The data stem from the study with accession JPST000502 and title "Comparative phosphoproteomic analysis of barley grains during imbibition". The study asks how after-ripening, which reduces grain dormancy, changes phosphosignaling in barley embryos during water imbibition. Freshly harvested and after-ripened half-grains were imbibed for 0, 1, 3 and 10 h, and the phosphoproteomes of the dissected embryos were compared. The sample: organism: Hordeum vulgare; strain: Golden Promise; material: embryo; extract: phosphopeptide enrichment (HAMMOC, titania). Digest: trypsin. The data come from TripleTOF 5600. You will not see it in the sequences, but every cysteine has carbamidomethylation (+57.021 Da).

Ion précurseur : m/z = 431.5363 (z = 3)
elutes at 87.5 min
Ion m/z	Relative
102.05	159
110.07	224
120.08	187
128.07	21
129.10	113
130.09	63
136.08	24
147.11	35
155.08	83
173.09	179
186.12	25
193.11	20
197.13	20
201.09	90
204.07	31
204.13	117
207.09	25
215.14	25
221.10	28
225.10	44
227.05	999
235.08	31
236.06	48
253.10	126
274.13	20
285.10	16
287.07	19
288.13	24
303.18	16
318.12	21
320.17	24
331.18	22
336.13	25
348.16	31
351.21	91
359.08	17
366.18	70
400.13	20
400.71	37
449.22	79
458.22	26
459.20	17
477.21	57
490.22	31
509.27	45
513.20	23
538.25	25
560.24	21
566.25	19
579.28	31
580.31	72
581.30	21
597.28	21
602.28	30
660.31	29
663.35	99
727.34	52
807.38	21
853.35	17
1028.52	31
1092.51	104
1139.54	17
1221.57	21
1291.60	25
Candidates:
1. AELDHM(+15.99)AGTFGK (prob. 99%)
Mods: oxidation on M6
Bond coverage: 9 of 11
Order not fixed by the main ion series: D4-H5, G8-T9
Marked peaks:
imm(E) 102.05
imm(H) 110.07
imm(F) 120.08
y1-H2O 129.10
y1-NH3 130.09
y1 147.11
a2 173.09
b2 201.09
y2 204.13
y3 351.21
internal LDH 366.18
internal DHM(+15.99) 400.13
y9-CH4SO++ 458.22
y9++ 490.22
y5 509.27
y10-NH3++ 538.25
y6 580.31
y11-H2O++ 602.28
y7-CH4SO 663.35
y7 727.34
y10-CH4SO 1028.52
y10 1092.51
y11 1221.57